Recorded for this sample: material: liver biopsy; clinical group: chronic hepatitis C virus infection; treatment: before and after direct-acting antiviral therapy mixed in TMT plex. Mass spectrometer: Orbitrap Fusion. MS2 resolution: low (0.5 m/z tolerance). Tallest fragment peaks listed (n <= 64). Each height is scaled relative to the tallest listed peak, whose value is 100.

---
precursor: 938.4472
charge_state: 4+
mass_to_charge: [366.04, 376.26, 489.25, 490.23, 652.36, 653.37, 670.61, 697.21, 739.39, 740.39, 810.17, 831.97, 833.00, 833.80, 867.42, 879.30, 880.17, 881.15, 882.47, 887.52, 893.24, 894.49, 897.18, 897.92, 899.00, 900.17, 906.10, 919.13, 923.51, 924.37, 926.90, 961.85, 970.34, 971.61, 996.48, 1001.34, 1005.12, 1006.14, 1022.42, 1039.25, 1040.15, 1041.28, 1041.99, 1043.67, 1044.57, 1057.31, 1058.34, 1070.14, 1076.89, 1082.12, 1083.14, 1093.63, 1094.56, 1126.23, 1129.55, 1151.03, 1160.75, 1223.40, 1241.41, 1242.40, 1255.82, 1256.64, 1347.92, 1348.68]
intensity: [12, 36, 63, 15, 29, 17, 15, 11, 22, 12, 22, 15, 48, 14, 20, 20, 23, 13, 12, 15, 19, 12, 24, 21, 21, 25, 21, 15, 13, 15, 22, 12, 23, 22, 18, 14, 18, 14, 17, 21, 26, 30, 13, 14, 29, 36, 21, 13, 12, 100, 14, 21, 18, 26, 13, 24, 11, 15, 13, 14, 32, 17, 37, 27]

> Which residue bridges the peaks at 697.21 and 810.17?
A residue mass of 113.08, that of leucine or isoleucine (L/I), matches the observed gap of 112.96.

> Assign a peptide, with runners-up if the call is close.
1. [TMT6plex]-S[Phospho]ADNLSC[Carbamidomethyl]PSPLNVM[Oxidation]EPVTELM[Oxidation]QEQSYLK[TMT6plex] - 0.90

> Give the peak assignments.
376.26 -> y1; 489.25 -> y2; 490.23 -> y2 13C; 652.36 -> y3; 697.21 -> b4; 739.39 -> y4; 740.39 -> y4 13C; 810.17 -> b5; 833.00 -> b13^2; 867.42 -> y5; 879.30 -> b6-H2O; 906.10 -> y13^2 or b14^2; 970.34 -> b16-H3PO4^2 or y14^2; 996.48 -> y6; 1057.31 -> b7; 1058.34 -> b7 13C; 1093.63 -> y16^2; 1223.40 -> b9-H2O; 1241.41 -> b9; 1255.82 -> y19^2; 1347.92 -> y21^2

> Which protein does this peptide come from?
Protein ITPRID2 (ITPRID2, P28290), residues 1055 to 1082.